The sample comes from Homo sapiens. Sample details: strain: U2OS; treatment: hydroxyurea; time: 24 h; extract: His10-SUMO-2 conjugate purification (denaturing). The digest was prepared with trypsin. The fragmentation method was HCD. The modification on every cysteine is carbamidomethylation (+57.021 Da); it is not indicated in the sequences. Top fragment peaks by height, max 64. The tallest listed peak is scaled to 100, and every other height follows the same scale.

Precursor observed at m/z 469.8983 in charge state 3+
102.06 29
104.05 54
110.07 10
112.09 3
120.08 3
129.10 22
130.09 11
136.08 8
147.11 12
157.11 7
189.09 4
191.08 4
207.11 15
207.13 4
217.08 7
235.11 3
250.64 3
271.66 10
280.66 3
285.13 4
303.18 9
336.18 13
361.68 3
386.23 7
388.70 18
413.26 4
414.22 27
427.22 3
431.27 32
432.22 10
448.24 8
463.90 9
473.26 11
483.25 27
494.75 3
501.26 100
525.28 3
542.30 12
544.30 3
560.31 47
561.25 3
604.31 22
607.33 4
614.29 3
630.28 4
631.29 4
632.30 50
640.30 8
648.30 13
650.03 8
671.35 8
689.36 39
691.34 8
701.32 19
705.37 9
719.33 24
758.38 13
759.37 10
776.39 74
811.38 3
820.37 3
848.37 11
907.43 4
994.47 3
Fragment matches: {"102.06": "imm E", "104.05": "imm M", "112.09": "imm R-NH3", "129.10": "y1-H2O", "130.09": "y1-NH3", "147.11": "y1", "189.09": "SE-CO internal", "217.08": "SE internal", "271.66": "y4-H2O 2+", "280.66": "y4 2+", "336.18": "y5-H2O 2+", "386.23": "a3", "388.70": "y6 2+", "413.26": "y3-H2O", "414.22": "b3", "431.27": "y3", "463.90": "precursor-H2O 3+", "473.26": "a4", "483.25": "b4-H2O", "501.26": "b4", "542.30": "y4-H2O", "560.31": "y4", "604.31": "a5", "614.29": "b5-H2O", "631.29": "b10 2+", "632.30": "b5", "671.35": "y5-H2O", "689.36": "y5", "691.34": "a6", "701.32": "b6-H2O", "719.33": "b6", "758.38": "y6-H2O", "776.39": "y6", "820.37": "a7", "848.37": "b7", "907.43": "y7", "994.47": "y8"}
Putative IDs:
1. RWASMSEEQRK - very strong
Mods: none; Formula: C58H94N20O19S; Precursor error: +0.4 ppm; Protein: Tyrosine-protein kinase BAZ1B (BAZ1B, Q9UIG0); Location: 534-544; Precursor neutral mass: 1406.673 Da